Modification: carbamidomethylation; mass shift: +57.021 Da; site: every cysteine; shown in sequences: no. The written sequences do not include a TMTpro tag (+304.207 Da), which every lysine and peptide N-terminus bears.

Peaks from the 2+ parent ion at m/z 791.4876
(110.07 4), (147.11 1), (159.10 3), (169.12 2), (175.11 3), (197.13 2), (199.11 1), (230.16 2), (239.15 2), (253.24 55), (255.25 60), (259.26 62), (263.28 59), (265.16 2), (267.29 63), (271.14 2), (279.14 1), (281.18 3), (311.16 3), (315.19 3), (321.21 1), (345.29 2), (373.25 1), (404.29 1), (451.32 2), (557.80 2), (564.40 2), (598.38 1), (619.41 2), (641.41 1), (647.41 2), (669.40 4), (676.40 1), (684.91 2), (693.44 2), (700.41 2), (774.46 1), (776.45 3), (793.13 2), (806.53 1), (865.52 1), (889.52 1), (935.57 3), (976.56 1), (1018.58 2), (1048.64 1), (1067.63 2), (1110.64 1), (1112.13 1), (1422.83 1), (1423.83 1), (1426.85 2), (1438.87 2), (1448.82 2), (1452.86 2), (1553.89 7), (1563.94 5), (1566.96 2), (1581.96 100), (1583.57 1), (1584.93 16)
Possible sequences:
  TQLELELK (confidence 0.90)
Chemical formula: C59[13C]14H126N12[15N]4O21
Calculated monoisotopic mass: 1580.9635 Da
Error: -1.8 ppm
Matched intensity: 23%
Bond coverage: 6 of 7
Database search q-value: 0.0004
Peak labels: y1 +K = 451.32, y2 +L = 564.40, y3 +E = 693.44, y4 +L = 806.53, y5 +E = 935.57, y6 +L = 1048.64, b3 +TQL = 647.41, b4 +E = 776.45, b5 +L = 889.52, b6 +E = 1018.58, a3 = 619.41, prec = 1581.96

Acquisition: Sample: Cricetulus griseus. Recorded for this sample: run type: fraction series; strain: CHO-K1 GS; material: cells; extract: tryptic peptides, high pH reversed-phase fraction; fraction: fraction 3. Proteolysis: trypsin. Instrument | timsTOF Pro.